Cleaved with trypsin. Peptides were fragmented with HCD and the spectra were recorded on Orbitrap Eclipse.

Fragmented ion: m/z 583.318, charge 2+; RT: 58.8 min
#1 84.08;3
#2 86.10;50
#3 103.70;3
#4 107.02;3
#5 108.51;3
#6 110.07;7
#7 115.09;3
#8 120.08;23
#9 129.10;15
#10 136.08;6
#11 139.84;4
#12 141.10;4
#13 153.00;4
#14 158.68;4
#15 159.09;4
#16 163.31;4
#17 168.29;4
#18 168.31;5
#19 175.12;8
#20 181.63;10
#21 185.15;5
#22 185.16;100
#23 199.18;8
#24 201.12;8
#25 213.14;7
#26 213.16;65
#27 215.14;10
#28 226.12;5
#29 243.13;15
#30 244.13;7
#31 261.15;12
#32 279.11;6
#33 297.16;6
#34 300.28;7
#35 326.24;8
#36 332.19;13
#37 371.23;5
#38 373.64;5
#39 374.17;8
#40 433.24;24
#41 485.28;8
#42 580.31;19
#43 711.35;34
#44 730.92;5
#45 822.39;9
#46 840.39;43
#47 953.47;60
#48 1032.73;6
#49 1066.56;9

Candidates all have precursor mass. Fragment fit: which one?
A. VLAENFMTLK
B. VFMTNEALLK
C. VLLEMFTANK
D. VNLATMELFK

C fits best. Matched b and y ions per candidate: 3 for A, 1 for B, 10 for C and 1 for D.

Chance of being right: 99%
Annotated peaks:
m/z 84.08: Imm-K-NH3
m/z 86.10: Imm-L/I
m/z 120.08: Imm-F
m/z 129.10: y1-H2O
m/z 185.16: a2
m/z 213.16: b2
m/z 215.14: internal LE-CO
m/z 243.13: internal LE
m/z 244.13: y2-NH3
m/z 261.15: y2
m/z 279.11: internal MF
m/z 326.24: b3
m/z 332.19: y3
m/z 433.24: y4
m/z 580.31: y5
m/z 711.35: y6
m/z 840.39: y7
m/z 953.47: y8
m/z 1066.56: y9